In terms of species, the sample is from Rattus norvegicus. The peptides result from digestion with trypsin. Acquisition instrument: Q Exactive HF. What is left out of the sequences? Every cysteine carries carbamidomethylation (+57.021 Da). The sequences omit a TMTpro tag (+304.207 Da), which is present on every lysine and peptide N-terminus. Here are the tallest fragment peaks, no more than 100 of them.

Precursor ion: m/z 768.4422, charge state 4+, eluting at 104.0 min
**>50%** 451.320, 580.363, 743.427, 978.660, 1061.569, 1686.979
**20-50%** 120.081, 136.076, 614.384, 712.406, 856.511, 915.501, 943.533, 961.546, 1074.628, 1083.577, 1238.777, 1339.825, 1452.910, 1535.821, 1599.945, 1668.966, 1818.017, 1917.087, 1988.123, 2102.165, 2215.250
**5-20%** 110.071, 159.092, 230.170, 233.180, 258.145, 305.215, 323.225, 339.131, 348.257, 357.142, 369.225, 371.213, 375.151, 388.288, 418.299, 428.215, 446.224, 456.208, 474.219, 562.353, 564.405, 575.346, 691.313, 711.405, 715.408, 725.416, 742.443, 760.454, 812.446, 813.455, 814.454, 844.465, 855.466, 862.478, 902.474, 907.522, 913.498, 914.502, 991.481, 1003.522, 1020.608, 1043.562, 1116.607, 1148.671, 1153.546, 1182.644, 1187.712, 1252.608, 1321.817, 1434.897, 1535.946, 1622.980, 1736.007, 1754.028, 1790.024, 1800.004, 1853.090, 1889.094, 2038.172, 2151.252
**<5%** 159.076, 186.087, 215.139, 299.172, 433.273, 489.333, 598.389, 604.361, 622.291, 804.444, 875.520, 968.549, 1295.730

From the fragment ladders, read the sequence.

The precursor ion (m/z 768.4422, charge 4+) has a neutral mass of 3069.740 Da.

The y ladder begins at 19.018 (water plus a proton) and is read from the C-terminus:
y1 451.320: +432.302 = K(+304.21)
y2 580.363: +129.043 = E
y3 743.427: +163.064 = Y
y4 856.511: +113.084 = L/I
Remaining mass between the last y ion and MH+: 2214.24 = a stretch that the mass alone does not identify

b-ion ladder, read starting at the N-terminus, from a single proton (1.007):
b1 433.273: +432.266 = Q with the terminal +304.21
b3 978.660: +545.387 = maybe K(+304.21) + L/I; order not shown
b5 1238.777: +260.117 = maybe L/I + M(+15.99), or P + Y; order not shown
b6 1339.825: +101.048 = T
b7 1452.910: +113.085 = L/I
b8 1599.945: +147.035 = M(+15.99)
b9 1686.979: +87.034 = S
b10 1818.017: +131.038 = M
b11 1917.087: +99.070 = V
b12 1988.123: +71.036 = A
b13 2102.165: +114.042 = N
b14 2215.250: +113.085 = L/I

These steps get as far as Q[545.387 Da][260.117 Da]TLM(+15.99)SMVANLLYEK, leaving the gaps open. Read L as L or I.

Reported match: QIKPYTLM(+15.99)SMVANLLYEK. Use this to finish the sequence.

Gap 545.387 -> IK(+304.21) (545.386)
Gap 260.117 -> PY (260.116)
Total: 3069.743 Da calculated, 3069.740 Da from the precursor.

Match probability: 0.95
Assignments:
136.076,imm Y
186.087,int AN
215.139,int TL
299.172,int ANL
305.215,tag ion
433.273,b1
451.320,y1
562.353,y2-H2O
580.363,y2
622.291,int PYTLM(+15.99)
725.416,y3-H2O
743.427,y3
856.511,y4
978.660,b3
1238.777,b5
1321.817,b6-H2O
1339.825,b6
1434.897,b7-H2O
1452.910,b7
1535.946,b8-CH4SO
1599.945,b8
1622.980,b9-CH4SO
1668.966,b9-H2O
1686.979,b9
1754.028,b10-CH4SO
1790.024,a10
1800.004,b10-H2O
1818.017,b10
1853.090,b11-CH4SO
1889.094,a11
1917.087,b11
1988.123,b12
2038.172,b13-CH4SO
2102.165,b13
2151.252,b14-CH4SO
2215.250,b14